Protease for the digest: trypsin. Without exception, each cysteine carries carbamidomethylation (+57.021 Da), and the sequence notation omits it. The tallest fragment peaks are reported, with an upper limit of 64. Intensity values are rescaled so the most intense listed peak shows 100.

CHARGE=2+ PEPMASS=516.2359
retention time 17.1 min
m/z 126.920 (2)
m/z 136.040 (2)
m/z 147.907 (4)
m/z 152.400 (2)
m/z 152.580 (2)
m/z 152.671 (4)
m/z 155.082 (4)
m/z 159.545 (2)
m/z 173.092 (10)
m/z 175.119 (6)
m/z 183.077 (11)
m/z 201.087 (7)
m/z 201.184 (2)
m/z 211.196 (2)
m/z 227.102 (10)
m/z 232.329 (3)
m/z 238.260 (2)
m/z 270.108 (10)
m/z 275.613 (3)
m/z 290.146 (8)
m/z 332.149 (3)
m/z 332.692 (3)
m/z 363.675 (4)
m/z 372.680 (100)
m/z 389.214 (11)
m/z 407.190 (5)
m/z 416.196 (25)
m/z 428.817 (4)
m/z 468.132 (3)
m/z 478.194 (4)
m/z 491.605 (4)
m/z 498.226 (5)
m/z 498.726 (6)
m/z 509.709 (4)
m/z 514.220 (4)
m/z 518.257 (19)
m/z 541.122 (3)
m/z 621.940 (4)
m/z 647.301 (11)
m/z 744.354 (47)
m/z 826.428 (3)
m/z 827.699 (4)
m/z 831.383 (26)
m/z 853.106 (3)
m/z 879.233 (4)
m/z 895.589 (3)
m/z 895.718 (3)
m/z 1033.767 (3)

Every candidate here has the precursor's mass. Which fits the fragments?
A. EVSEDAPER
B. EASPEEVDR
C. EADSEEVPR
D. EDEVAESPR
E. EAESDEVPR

B. For the b and y ions, the match counts are 1 for A, 10 for B, 4 for C, 1 for D and 4 for E.

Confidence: very high
Fragment ions: 173.092 [a2+]; 175.119 [y1+]; 183.077 [b2-H2O+]; 201.087 [b2+]; 227.102 [int. PE]; 270.108 [b3-H2O+]; 290.146 [y2+]; 363.675 [y6-H2O++]; 372.680 [y6++]; 389.214 [y3+]; 407.190 [y7-H2O++]; 416.196 [y7++]; 518.257 [y4+]; 647.301 [y5+]; 744.354 [y6+]; 831.383 [y7+]